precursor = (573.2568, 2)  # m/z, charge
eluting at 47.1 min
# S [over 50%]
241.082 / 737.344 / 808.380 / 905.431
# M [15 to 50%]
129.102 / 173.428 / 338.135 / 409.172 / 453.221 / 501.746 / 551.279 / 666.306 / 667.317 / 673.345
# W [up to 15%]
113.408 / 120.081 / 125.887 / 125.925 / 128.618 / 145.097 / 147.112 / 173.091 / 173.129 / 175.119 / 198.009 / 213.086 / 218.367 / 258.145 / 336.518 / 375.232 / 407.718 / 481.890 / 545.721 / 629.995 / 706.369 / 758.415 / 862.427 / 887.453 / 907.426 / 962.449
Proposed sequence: [Formyl]-DPPAADSTTSR
Confidence in the match: fairly confident, 90%
Modifications: formylation on the N-terminus
Molecular formula: C45H72N14O21
Theoretical neutral mass: 1144.4996 Da
Intensity explained: 65%
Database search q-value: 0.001
Neutral mass: 1144.499 Da
Matched peaks: y1+ = 175.119; y5+ = 551.279; y6+ = 666.306; y7+ = 737.344; y8+ = 808.380; y9+ = 905.431; y9++ = 453.221; y10++ = 501.746; b2+ = 241.082; b3+ = 338.135; b4+ = 409.172; a2+ = 213.086

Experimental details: Taxonomy: Mus musculus. Protein cleavage by trypsin. These spectra were measured on Orbitrap Fusion.